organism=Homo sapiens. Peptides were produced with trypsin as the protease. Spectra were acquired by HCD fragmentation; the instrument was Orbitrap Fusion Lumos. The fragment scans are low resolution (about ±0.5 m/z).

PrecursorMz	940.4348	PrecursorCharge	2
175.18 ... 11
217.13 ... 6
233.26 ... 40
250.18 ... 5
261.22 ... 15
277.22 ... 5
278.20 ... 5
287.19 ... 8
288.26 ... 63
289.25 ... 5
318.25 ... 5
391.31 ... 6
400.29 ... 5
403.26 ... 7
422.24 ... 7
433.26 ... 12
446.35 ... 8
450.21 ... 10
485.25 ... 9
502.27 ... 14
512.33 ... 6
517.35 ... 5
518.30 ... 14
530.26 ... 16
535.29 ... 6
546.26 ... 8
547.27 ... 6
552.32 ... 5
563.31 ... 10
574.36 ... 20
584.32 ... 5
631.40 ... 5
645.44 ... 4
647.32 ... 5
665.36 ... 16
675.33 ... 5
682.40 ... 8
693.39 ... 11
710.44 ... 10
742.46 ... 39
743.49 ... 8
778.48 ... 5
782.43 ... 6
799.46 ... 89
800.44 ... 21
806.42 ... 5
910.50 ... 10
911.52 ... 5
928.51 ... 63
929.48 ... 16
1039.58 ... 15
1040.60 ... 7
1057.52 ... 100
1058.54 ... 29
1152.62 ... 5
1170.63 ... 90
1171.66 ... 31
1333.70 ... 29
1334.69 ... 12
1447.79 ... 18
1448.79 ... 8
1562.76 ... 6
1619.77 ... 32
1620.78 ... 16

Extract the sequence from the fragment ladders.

The precursor m/z of 940.4348 at charge 2+ translates to a neutral mass of 1878.855 Da.

With water plus a proton (19.018) as the starting point, the y ladder from the C-terminus reads:
y1 175.18: +156.16 = R
y2 288.26: +113.08 = L/I
y3 403.26: +115.00 = D
y4 517.35: +114.09 = N
y5 574.36: +57.01 = G
y6 645.44: +71.08 = A
y7 742.46: +97.02 = P
y8 799.46: +57.00 = G
y9 928.51: +129.05 = E
y10 1057.52: +129.01 = E
y11 1170.63: +113.11 = L/I
y12 1333.70: +163.07 = Y
y13 1447.79: +114.09 = N
y14 1562.76: +114.97 = D
y15 1619.77: +57.01 = G
Mass difference, last y ion to MH+: 260.09 = a gap that may be E + M, or F + L/I, or L/I + M(+15.99), or P + Y (this step gives no order)

b series read N-terminus first; origin at a proton (1.007):
b2 261.22: +260.21 = a gap that may be E + M, or F + L/I, or L/I + M(+15.99), or P + Y (this step gives no order)
b3 318.25: +57.03 = G
b4 433.26: +115.01 = D
b5 547.27: +114.01 = N
b6 710.44: +163.17 = Y

That gives [260.21]GDNYLEEGPAGNDLR; these steps do not settle the rest. L = Leu or Ile.

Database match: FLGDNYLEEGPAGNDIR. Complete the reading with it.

- FL: calculated 260.152, observed 260.21
Whole peptide: calculated 1878.875 Da, measured 1878.855.

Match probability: 0.90
Peak identities: 175.18 [y1+]; 233.26 [a2+]; 261.22 [b2+]; 288.26 [y2+]; 318.25 [b3+]; 391.31 [y8-H2O++]; 400.29 [y8++]; 403.26 [y3+]; 433.26 [b4+]; 517.35 [y4+]; 530.26 [b5-NH3+]; 547.27 [b5+]; 574.36 [y5+]; 645.44 [y6+]; 682.40 [a6+]; 693.39 [b6-NH3+]; 710.44 [b6+]; 742.46 [y7+]; 743.49 [y7+ isotope]; 782.43 [y8-NH3+]; 799.46 [y8+]; 800.44 [y8+ isotope]; 806.42 [b7-NH3+]; 910.50 [y9-H2O+]; 928.51 [y9+]; 929.48 [y9+ isotope]; 1039.58 [y10-H2O+]; 1057.52 [y10+]; 1058.54 [y10+ isotope]; 1152.62 [y11-H2O+]; 1170.63 [y11+]; 1171.66 [y11+ isotope]; 1333.70 [y12+]; 1334.69 [y12+ isotope]; 1447.79 [y13+]; 1448.79 [y13+ isotope]; 1562.76 [y14+]; 1619.77 [y15+]; 1620.78 [y15+ isotope]